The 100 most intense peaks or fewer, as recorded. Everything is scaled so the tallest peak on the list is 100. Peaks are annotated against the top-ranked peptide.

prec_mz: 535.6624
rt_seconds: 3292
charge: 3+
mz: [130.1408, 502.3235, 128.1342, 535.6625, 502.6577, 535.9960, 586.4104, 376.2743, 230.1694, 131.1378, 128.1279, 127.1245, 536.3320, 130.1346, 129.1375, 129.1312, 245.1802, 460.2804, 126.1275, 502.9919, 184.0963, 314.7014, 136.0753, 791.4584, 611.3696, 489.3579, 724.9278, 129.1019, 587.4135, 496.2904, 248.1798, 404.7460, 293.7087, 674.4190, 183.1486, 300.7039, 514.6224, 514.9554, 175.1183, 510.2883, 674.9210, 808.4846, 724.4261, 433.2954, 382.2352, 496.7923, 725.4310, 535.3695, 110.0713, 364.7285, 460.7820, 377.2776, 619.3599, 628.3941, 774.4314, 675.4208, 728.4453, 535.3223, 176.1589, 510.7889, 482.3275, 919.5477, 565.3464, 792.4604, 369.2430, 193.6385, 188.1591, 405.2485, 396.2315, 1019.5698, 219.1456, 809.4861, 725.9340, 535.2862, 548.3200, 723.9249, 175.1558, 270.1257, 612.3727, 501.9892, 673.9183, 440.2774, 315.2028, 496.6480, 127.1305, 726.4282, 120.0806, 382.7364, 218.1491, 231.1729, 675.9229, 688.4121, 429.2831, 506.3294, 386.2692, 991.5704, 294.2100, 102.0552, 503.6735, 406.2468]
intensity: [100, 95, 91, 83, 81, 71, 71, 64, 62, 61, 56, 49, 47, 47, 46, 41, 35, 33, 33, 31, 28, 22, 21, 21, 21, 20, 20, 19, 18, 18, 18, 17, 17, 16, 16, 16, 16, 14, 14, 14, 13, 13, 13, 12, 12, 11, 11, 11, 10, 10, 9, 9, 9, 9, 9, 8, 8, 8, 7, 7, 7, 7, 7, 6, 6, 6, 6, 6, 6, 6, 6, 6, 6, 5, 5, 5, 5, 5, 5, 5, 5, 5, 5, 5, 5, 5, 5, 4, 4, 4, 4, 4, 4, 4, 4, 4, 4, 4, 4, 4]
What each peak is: y1 = 376.2743 | y2 = 489.3579 | y2++ = 245.1802 | y3 = 586.4104 | y3++ = 293.7087 | b1 = 386.2692 | b1++ = 193.6385 | b3 = 628.3941 | b3++ = 314.7014 | b4 = 791.4584 | b4++ = 396.2315 | b5 = 1019.5698 | b5++ = 510.2883 | b2-NH3 = 482.3275 | b3-NH3 = 611.3696 | b4-NH3 = 774.4314 | a5 = 991.5704 | precursor+++ = 535.6625 | imm(E) = 102.0552 | imm(Y) = 136.0753 | tag ion = 230.1694 | reporter = 126.1275 | reporter = 127.1245 | reporter = 127.1305 | reporter = 128.1279 | reporter = 128.1342 | reporter = 129.1312 | reporter = 129.1375 | reporter = 130.1346 | reporter = 130.1408 | reporter = 131.1378 | tag ion 13C = 231.1729 | y3++ 13C = 294.2100 | b3++ 13C = 315.2028 | y1 13C = 377.2776 | b5++ 13C = 510.7889 | precursor+++ 13C = 535.9960 | precursor+++ 13C2 = 536.3320 | y3 13C = 587.4135 | b3-NH3 13C = 612.3727 | b4 13C = 792.4604
Plausible peptides:
- [TMT6plex]-RLEYK[Succinyl]PIK[TMT6plex] (highly likely, 90%)
Modifications: a TMT 6/10/11-plex tag on the N-terminus, succinylation on K5 and a TMT 6/10/11-plex tag on K8 | Molecular formula: C69[13C]8H127N15[15N]2O19 | Mass error: -3.1 ppm | Bond coverage: 6 of 7 | Observed mass: 1603.965 Da

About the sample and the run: Taxonomy: Mus musculus. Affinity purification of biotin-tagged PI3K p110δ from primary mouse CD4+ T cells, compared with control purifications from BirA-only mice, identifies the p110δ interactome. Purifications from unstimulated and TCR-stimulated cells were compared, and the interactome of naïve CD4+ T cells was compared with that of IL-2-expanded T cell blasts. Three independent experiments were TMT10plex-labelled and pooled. Recorded for this sample: material: CD4+ T cell blasts; extract: streptavidin affinity purification; mixed: p110δ-AviTag vs control pull-down, unstimulated vs TCR-stimulated. Cleaved with trypsin. Mass spectrometer Q Exactive Plus, fragmentation HCD.